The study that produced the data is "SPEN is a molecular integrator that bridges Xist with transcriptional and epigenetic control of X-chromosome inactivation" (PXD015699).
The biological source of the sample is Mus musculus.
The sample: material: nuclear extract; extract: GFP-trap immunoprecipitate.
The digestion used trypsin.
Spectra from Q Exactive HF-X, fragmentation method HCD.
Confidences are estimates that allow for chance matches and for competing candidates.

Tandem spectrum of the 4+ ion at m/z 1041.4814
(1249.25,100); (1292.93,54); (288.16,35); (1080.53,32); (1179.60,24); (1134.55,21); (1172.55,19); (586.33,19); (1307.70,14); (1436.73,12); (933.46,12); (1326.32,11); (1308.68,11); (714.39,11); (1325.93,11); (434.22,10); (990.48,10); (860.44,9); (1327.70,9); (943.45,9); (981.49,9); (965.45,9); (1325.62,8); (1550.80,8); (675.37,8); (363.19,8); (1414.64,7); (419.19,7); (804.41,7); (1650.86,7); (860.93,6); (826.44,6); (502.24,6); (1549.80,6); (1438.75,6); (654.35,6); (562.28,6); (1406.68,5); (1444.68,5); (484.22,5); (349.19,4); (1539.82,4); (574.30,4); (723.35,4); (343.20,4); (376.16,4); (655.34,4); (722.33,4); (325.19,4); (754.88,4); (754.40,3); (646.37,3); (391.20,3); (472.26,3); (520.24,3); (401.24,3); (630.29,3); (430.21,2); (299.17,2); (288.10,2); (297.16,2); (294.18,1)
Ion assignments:
y3: 363.19
y4: 434.22
y5: 562.28
y6: 675.37
y7: 804.41
y8: 933.46
y9: 1080.53
y10: 1179.60
y11: 1307.70
y11++: 654.35
y12: 1436.73
y13: 1549.80
y14: 1650.86
y29+++: 1172.55
y33+++: 1325.62
b3: 288.16
b4: 419.19
b5: 520.24
b5-H2O: 502.24
b6-H2O: 630.29
a4: 391.20
y13 M+1: 1550.80
ID: TSVMTQDDSEELPREYMEANWTLEKVFEELQATDK
Probability: 99%
PTMs: none
Molecular formula: C179H276N44O66S2
Theoretical neutral mass: 4161.9035 Da
Precursor error: -1.7 ppm
Backbone bonds with an ion: 17 of 34
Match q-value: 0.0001
Protein match: Nuclear pore complex protein Nup107 (Nup107, Q8BH74)
Protein positions: 468-502
Organism: Mus musculus
Residues whose order the peaks leave open: T1-S2, D7-W21, T33-K35